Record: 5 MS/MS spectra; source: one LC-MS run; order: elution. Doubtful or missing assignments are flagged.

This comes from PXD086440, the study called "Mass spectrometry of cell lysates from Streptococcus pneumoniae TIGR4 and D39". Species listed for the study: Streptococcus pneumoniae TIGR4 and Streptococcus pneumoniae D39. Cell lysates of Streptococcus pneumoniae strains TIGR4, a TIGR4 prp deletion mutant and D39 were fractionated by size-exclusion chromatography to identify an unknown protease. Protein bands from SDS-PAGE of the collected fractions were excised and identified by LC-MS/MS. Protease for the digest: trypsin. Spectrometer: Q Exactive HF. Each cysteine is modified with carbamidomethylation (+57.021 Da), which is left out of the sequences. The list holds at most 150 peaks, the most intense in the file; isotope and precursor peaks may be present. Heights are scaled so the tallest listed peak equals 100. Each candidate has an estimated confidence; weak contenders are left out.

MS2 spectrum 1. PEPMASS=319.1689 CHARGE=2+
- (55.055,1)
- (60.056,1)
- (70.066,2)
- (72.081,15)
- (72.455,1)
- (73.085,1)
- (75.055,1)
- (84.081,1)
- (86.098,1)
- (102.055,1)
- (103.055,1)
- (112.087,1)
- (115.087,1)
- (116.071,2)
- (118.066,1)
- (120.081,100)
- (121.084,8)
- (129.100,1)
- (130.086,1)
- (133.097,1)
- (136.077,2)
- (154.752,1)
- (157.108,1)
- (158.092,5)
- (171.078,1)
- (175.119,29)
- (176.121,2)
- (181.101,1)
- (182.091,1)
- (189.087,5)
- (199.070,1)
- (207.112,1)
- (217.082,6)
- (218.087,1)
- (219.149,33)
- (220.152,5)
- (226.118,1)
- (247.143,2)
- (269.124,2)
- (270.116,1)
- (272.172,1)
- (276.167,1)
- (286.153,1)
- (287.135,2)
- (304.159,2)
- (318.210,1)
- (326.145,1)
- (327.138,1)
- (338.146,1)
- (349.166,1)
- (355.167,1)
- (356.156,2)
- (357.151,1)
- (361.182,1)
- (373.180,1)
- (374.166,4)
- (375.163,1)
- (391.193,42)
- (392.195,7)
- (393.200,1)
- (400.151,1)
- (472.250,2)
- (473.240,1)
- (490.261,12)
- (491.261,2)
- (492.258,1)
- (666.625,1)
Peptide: no confident match
Precursor neutral mass: 636.323 Da

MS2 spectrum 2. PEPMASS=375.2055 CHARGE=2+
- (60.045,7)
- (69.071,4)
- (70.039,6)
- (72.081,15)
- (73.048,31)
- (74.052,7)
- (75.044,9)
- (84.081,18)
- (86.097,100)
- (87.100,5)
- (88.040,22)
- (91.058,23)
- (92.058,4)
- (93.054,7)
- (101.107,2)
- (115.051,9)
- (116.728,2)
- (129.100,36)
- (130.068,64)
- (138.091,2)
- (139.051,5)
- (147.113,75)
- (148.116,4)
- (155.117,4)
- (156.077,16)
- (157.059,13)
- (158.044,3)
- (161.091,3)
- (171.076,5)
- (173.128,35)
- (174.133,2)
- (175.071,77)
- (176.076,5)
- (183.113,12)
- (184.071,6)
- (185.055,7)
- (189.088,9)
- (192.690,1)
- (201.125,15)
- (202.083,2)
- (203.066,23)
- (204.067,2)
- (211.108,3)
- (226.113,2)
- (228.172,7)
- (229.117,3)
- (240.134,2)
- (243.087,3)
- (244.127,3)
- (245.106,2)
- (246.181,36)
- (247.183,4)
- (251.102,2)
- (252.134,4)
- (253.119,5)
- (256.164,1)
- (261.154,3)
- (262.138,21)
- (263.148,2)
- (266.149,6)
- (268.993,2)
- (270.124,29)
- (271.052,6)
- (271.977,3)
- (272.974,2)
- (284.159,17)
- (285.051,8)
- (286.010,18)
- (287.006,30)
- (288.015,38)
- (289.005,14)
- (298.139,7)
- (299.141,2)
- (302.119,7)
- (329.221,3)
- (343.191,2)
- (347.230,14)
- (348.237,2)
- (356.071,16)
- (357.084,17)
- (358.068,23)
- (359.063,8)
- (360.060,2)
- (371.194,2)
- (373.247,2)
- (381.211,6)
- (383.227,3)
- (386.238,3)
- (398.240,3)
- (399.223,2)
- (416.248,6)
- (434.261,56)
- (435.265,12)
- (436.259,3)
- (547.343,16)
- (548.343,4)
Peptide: DSISTVK
Reliability: good, 85%
Calculated monoisotopic mass: 748.3967 Da
Precursor error: -0.3 ppm
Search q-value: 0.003
Precursor neutral mass: 748.396 Da
Matched peaks: y1 = 147.113 | y2 = 246.181 | y3 = 347.230 | y4 = 434.261 | y5 = 547.343 | b2 = 203.066 | y2-H2O = 228.172 | y3-H2O = 329.221 | y4-H2O = 416.248 | b2-H2O = 185.055 | b3-H2O = 298.139 | a1 = 88.040 | a2 = 175.071 | imm S = 60.045 | imm V = 72.081 | imm K-NH3 = 84.081 | imm L/I = 86.097 | imm K = 101.107 | imm L/I 13C = 87.100 | y1 13C = 148.116 | a2 13C = 176.076 | b2 13C = 204.067 | y2 13C = 247.183 | b3-H2O 13C = 299.141 | y4 13C = 435.265 | y5 13C = 548.343

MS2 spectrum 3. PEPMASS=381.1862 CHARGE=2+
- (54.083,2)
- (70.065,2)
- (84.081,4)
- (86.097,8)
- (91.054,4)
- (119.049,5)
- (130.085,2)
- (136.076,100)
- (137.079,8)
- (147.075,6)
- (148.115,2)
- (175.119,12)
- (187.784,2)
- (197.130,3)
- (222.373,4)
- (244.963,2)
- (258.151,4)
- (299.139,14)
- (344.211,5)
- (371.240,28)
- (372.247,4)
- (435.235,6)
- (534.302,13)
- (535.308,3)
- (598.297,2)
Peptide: no confident match
Precursor neutral mass: 760.358 Da

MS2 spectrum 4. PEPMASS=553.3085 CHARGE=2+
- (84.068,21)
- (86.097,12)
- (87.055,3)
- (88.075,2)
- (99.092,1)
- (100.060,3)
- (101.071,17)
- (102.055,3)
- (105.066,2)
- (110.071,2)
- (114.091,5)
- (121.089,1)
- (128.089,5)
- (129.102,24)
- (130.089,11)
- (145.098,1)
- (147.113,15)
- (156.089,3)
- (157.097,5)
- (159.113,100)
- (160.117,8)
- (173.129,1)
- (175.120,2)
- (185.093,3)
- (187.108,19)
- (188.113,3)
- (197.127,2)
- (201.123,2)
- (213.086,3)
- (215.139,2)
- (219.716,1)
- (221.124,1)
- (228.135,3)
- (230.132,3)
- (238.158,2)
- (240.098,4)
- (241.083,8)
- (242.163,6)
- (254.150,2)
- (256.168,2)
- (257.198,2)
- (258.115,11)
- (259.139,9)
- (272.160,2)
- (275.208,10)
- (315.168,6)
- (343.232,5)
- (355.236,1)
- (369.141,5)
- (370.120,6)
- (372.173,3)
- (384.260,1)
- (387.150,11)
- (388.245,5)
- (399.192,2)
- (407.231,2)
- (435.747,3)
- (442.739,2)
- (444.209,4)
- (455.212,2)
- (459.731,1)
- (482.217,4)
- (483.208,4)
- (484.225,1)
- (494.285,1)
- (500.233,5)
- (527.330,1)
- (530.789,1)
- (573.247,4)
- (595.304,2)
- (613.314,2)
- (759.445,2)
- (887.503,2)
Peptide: unassigned
Precursor neutral mass: 1104.602 Da

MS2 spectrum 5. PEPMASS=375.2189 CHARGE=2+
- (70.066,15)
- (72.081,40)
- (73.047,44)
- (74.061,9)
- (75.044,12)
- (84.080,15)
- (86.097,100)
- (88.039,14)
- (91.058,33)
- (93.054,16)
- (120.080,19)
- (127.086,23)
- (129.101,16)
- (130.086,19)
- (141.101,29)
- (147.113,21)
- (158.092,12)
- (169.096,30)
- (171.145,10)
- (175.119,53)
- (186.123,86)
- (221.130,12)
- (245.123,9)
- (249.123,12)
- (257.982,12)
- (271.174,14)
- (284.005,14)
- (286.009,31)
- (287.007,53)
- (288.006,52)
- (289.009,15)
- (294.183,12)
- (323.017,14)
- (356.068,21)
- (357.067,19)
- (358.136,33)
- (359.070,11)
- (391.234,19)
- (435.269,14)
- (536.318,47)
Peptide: no reliable match
Precursor neutral mass: 748.423 Da